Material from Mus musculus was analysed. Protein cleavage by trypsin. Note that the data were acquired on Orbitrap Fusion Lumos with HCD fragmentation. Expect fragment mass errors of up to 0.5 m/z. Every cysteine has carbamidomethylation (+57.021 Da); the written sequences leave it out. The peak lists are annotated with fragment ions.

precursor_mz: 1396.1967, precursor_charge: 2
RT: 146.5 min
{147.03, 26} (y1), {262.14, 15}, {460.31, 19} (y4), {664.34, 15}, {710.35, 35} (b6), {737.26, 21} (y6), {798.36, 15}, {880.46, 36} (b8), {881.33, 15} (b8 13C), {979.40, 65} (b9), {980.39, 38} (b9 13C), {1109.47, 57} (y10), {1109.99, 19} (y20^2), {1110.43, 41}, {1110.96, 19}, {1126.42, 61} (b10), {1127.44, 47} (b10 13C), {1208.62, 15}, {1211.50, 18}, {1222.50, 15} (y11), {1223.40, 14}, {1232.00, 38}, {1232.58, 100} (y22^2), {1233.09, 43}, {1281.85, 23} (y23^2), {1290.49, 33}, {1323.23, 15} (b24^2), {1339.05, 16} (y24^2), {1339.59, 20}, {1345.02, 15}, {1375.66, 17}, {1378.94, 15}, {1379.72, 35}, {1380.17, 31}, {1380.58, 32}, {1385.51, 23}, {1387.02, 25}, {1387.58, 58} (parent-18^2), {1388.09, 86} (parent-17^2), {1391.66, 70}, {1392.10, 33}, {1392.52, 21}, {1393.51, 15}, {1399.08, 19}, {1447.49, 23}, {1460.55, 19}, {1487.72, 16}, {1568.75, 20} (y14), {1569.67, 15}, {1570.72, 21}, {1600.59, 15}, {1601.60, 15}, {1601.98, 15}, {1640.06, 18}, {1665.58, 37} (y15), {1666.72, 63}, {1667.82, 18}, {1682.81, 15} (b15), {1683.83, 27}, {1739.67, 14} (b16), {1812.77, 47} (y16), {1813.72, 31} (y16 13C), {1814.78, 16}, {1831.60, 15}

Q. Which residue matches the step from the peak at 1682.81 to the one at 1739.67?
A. Measured gap 56.86 versus residue mass 57.02: a match to glycine (G).

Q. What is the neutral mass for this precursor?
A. (m/z − 1.00728) × 2 = 2790.379 Da.

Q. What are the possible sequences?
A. DNVPFHGLVFPCSVLGAEDNYTLVK
Probability: 0.99

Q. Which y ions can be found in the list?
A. y1, y4, y6, y10, y11, y14, y15, y16, y20, y22, y23 and y24.

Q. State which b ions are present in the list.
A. b6, b8, b9, b10, b15, b16 and b24.

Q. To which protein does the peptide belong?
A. Methionine--tRNA ligase, cytoplasmic (Mars1, Q68FL6), residues 557 to 581.